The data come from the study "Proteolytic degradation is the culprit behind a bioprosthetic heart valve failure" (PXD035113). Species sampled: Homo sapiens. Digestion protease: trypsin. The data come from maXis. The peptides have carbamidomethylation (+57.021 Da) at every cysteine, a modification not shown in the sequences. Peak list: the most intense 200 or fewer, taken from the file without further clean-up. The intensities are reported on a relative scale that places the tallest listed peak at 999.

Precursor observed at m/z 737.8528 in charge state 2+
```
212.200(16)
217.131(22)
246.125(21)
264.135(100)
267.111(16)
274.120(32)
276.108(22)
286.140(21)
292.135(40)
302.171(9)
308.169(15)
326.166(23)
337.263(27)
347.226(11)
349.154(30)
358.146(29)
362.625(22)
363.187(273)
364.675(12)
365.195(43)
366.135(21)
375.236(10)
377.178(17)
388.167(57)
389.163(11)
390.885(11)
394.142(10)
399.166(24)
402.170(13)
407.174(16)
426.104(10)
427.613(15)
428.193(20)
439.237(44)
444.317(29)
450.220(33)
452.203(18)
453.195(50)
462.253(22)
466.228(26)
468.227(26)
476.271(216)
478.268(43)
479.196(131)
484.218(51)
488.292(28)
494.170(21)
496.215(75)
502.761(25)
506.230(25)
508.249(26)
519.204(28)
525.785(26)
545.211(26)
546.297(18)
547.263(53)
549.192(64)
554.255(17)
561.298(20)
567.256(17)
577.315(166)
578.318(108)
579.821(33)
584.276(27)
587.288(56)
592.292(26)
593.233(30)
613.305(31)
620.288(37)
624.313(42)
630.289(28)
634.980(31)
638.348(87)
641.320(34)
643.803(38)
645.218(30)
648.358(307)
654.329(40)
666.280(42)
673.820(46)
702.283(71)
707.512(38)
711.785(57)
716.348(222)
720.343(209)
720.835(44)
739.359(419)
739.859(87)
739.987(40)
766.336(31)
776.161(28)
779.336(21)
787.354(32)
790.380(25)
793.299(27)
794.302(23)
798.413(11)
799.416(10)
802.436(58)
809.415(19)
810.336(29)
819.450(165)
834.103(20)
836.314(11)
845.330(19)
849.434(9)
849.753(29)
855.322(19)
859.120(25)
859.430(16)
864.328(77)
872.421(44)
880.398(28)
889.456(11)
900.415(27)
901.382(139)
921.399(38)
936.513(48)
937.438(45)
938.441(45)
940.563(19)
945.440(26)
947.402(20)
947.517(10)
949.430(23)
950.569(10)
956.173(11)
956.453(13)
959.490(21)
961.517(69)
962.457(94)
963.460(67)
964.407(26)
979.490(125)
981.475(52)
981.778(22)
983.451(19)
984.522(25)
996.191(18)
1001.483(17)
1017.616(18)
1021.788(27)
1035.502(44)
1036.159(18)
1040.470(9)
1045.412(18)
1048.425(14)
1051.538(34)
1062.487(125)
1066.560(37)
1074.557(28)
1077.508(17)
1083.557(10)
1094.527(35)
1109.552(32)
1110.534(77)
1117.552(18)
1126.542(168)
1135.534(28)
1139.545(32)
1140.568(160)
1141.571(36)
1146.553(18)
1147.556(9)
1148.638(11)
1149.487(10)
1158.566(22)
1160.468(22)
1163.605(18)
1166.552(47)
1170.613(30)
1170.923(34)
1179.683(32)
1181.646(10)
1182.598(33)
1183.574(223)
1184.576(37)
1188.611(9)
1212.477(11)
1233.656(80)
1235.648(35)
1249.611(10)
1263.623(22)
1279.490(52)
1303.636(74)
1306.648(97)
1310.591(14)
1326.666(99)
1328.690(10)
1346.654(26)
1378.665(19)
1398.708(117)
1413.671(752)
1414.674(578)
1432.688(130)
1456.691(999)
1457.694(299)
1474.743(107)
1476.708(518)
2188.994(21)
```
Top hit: QYGFCK(+43.01)ATLSEK
Probability: 90%
Modified residues: carbamylation on K6; Formula: C64H99N17O21S; Calculated mass: 1473.6922 Da; Bond coverage: 9 of 11; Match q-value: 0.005; Protein match: Alpha-2-HS-glycoprotein (AHSG, P02765); Residues: 226-237; Order not fixed by the main ion series: S10-K12
Identified fragments: a2 (264.135) | b2-H2O (274.120) | b2 (292.135) | int TLS (302.171) | b3 (349.154) | y3 (363.187) | y4 (476.271) | b4-NH3 (479.196) | b4 (496.215) | y5 (577.315) | y5 M+1 (578.318) | y10++ (592.292) | y6 (648.358) | y11++ (673.820) | y7-NH3 (802.436) | b6-NH3 (810.336) | y7 (819.450) | y8-NH3 (962.457) | y8-NH3 M+1 (963.460) | y8 (979.490) | b9-H2O (1094.527) | y9 (1126.542) | y10-NH3 (1166.552) | y10 (1183.574) | y10 M+1 (1184.576) | b11-H2O (1310.591) | y11 (1346.654)